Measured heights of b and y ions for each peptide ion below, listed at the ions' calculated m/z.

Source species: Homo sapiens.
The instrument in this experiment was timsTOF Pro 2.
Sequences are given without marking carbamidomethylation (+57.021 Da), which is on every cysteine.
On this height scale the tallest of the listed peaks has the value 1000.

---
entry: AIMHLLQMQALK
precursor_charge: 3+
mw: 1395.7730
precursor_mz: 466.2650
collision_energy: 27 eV
masses: [590.333,606.833,663.375,679.396,718.392,831.476,1081.619]
heights: [364,925,1000,294,298,351,803]
annotation: ["y(5)","y(10)^2+","y(11)^2+","b(6)","y(6)","y(7)","y(9)"]

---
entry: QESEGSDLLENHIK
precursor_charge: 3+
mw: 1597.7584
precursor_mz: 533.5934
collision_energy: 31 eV
masses: [258.108,345.140,397.256,433.758,491.272,511.299,531.205,534.788,563.299,618.237,640.341,671.336,733.263,753.425,846.348,866.509,981.536,1068.568,1125.590,1254.632]
heights: [377,371,588,539,377,284,177,493,832,168,1000,551,296,951,151,385,333,339,328,87]
annotation: ["b(2)","b(3)","y(3)","y(7)^2+","y(8)^2+","y(4)","b(5)","y(9)^2+","y(10)^2+","b(6)","y(5)","y(12)^2+","b(7)","y(6)","b(8)","y(7)","y(8)","y(9)","y(10)","y(11)"]

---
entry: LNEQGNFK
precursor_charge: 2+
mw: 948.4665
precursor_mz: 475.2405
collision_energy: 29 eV
masses: [357.177,465.246,593.304,722.347,836.390]
heights: [707,308,577,1000,582]
annotation: ["b(3)","y(4)","y(5)","y(6)","y(7)"]

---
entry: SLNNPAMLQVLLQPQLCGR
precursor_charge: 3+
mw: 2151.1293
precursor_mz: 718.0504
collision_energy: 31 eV
masses: [730.366,858.425,971.509,1084.593]
heights: [757,629,1000,564]
annotation: ["y(6)","y(7)","y(8)","y(9)"]

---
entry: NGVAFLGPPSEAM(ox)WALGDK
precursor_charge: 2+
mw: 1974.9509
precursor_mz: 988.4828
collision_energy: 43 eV
masses: [271.140,319.161,342.177,489.246,503.282,602.330,659.351,689.362,756.404,907.434,1123.509,1140.568,1287.604,1317.614,1657.804]
heights: [609,714,700,590,428,1000,743,357,476,514,357,557,300,324,419]
annotation: ["b(3)","y(3)","b(4)","b(5)","y(5)","b(6)","b(7)","y(6)","b(8)","y(8)","y(10)","b(12)","b(13)","y(12)","b(16)"]